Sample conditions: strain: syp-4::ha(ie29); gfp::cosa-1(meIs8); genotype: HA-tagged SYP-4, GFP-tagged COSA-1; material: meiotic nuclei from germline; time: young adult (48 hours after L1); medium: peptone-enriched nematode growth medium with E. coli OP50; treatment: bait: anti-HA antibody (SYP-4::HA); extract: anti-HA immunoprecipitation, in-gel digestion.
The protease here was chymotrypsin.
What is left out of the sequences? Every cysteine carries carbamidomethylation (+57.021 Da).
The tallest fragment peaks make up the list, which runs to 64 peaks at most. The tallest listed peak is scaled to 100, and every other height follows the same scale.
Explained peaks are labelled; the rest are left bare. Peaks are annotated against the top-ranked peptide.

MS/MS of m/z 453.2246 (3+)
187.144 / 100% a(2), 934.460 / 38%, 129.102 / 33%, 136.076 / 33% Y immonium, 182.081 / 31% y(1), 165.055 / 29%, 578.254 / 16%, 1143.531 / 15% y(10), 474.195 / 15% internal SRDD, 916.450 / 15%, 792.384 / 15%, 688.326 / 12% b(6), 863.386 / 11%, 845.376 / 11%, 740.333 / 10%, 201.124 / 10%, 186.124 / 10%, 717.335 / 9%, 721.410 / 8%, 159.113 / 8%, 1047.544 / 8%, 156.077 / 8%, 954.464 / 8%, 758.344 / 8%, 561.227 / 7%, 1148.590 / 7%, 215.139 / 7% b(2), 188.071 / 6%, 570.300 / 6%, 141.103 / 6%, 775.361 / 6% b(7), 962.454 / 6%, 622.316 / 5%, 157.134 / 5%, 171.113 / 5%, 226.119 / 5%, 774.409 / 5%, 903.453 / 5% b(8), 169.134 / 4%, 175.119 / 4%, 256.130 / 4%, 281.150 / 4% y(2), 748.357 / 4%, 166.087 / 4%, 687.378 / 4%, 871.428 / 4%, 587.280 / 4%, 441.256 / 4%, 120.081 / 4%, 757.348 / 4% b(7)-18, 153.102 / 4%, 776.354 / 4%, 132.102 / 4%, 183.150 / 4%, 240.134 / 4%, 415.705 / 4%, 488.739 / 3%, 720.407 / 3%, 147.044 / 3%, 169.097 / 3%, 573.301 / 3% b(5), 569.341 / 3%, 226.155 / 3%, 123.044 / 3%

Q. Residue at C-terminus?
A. Y, that is, tyrosine.

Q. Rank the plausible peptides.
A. TISRDDSKSSVY, very strong

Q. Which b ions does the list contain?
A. b2, b5, b6, b7 and b8.